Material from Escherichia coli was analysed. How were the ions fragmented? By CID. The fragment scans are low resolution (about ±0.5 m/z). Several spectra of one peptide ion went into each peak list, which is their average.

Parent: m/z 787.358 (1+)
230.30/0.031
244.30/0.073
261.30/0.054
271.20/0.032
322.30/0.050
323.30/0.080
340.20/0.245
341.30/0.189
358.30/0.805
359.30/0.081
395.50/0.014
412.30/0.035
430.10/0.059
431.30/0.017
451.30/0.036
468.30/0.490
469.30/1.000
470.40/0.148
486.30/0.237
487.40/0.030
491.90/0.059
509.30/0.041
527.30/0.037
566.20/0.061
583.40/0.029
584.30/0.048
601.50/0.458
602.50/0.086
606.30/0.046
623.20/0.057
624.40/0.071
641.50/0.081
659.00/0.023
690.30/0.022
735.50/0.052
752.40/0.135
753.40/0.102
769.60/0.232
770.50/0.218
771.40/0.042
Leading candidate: GEDQPNK
Estimated probability: 99%
Alternatives: -
Formula: C31H50N10O14
Calculated mass: 786.3508 Da
Backbone bonds with an ion: 4 of 6
Order taken from the database: G1-E2, P5-N6
Matched peaks:
230.30/0.031 "?"
244.30/0.073 "?"
261.30/0.054 "?"
271.20/0.032 "?"
322.30/0.050 "?"
323.30/0.080 "?"
340.20/0.245 "y3-H2O"
341.30/0.189 "?"
358.30/0.805 "y3"
359.30/0.081 "y3 13C"
395.50/0.014 "?"
412.30/0.035 "?"
430.10/0.059 "?"
431.30/0.017 "?"
451.30/0.036 "?"
468.30/0.490 "y4-H2O"
469.30/1.000 "y4-NH3"
470.40/0.148 "y4-NH3 13C"
486.30/0.237 "y4"
487.40/0.030 "y4 13C"
491.90/0.059 "?"
509.30/0.041 "?"
527.30/0.037 "?"
566.20/0.061 "?"
583.40/0.029 "?"
584.30/0.048 "?"
601.50/0.458 "y5"
602.50/0.086 "y5 13C"
606.30/0.046 "?"
623.20/0.057 "?"
624.40/0.071 "?"
641.50/0.081 "b6"
659.00/0.023 "?"
690.30/0.022 "?"
735.50/0.052 "?"
752.40/0.135 "?"
753.40/0.102 "?"
769.60/0.232 "?"
770.50/0.218 "?"
771.40/0.042 "?"